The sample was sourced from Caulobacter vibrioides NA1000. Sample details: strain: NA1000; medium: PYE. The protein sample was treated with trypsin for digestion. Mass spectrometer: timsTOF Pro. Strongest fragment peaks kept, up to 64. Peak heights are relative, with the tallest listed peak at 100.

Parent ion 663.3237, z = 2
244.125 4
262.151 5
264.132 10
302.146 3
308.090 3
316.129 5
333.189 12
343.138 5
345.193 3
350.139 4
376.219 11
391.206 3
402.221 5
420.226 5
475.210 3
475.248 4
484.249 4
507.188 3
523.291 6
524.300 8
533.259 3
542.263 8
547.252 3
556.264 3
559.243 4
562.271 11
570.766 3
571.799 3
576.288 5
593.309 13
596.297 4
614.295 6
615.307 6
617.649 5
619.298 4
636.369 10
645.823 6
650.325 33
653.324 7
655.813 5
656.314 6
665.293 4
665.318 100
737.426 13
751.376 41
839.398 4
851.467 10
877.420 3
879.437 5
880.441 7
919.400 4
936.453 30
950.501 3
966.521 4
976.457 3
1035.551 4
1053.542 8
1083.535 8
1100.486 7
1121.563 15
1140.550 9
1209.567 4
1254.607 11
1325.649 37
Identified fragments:
m/z 376.219: y4
m/z 523.291: y5 +F
m/z 636.369: y6 +L
m/z 737.426: y7 +T
m/z 851.467: y8 +N
m/z 1053.542: y10 +SN[+0.9840]
m/z 1140.550: y11 +S
m/z 1254.607: y12 +N
m/z 562.271: y11-NH3(2+)
m/z 619.298: y12-NH3(2+)
m/z 1325.649: p
Candidate peptides: {"ANSSN[+0.9840]NTLFASAK": 0.60, "AN[+0.9840]SSNNTLFASAK": 0.30}
Protein match: Chitooligosaccharide deacetylase (CCNA_01180, A0A0H3C7H9)
Protein's organism: Caulobacter vibrioides